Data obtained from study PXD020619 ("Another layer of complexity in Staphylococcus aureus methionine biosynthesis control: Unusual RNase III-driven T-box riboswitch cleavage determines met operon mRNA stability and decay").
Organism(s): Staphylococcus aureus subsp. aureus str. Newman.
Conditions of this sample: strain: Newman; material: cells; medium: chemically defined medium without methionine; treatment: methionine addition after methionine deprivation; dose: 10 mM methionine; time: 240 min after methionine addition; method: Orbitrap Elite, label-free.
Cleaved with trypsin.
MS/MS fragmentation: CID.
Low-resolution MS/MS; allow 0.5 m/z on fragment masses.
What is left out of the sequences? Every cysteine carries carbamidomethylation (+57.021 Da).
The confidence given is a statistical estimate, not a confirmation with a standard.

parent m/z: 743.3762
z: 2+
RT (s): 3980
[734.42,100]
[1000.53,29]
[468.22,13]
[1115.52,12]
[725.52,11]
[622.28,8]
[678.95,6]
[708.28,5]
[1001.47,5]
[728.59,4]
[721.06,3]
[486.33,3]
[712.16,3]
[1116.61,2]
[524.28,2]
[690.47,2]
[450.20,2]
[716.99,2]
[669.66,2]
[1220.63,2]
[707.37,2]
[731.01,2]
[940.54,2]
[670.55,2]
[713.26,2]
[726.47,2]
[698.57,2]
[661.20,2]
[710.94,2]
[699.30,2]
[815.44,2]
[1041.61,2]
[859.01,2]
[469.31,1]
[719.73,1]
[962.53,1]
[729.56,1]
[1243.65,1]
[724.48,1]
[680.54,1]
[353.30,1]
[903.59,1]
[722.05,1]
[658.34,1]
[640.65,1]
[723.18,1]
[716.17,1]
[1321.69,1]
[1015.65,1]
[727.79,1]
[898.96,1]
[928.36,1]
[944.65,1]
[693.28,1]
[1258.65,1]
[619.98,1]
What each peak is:
ion	m/z
y4	524.28
y8	1000.53
y9	1115.52
y10(2+)	622.28
y11(2+)	678.95
b4	486.33
b4-H2O	468.22
b6-H2O	728.59
prec-H2O(2+)	734.42
b6-H2O M+1	729.56
y8 M+1	1001.47
y9 M+1	1116.61
Candidates, best first:
1) ELKDPYSEYLTK | 99%
Molecular formula: C68H104N14O23 | Error: -1.4 ppm | Share of listed intensity explained: 70% | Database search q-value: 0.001 | Protein match: Probable CtpA-like serine protease (SAV1420, Q99U67) | Taxon: Staphylococcus aureus | Neutral mass: 1484.738 Da